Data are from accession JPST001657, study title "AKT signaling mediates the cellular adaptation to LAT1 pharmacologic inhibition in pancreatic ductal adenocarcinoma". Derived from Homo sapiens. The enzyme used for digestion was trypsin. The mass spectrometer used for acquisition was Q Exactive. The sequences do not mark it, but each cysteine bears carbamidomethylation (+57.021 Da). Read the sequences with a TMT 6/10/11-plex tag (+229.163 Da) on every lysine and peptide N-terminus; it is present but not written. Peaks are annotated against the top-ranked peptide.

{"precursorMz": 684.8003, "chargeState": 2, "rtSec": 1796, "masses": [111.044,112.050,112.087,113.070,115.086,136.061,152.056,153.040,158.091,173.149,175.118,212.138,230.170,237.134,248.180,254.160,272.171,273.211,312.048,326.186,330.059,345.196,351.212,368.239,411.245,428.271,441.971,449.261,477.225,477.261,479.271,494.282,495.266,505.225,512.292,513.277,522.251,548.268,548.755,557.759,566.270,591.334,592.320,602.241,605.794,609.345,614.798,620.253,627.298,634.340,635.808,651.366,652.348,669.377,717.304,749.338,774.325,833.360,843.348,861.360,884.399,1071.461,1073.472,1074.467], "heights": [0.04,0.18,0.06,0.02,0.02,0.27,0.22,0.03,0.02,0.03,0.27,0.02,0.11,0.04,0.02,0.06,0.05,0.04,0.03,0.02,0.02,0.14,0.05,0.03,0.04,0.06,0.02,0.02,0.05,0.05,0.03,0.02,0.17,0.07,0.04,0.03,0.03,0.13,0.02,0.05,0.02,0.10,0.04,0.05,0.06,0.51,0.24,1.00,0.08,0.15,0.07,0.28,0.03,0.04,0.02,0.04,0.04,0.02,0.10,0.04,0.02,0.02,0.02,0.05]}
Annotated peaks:
* 175.118 = y1 +R
* 428.271 = y3 +PR
* 749.338 = y6 +PGS(ph)
* 345.196 = b1 +D
* 505.225 = b2 +C
* 620.253 = b3 +D
* 717.304 = b4 +P
* 774.325 = b5 +G
* 158.091 = y1-NH3
* 411.245 = y3-NH3
* 651.366 = y6-H3PO4
* 326.186 = y6-H3PO4 2+
* 602.241 = b3-H2O
* 843.348 = b6-H3PO4
* 548.755 = b8-H3PO4 2+
* 635.808 = parent-H3PO4 2+
* 254.160 = int. PR
* 112.087 = R-NH3 immonium
* 230.170 = tag ion
Suggested sequence: DCDPGS(ph)PRR
Confidence in the match: confident, 99%
Calculated mass: 1367.5856 Da | Explained intensity: 44% | Bond coverage: 7 of 8 | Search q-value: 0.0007 | Species: Homo sapiens | Order not shown by the fragments: P7-R8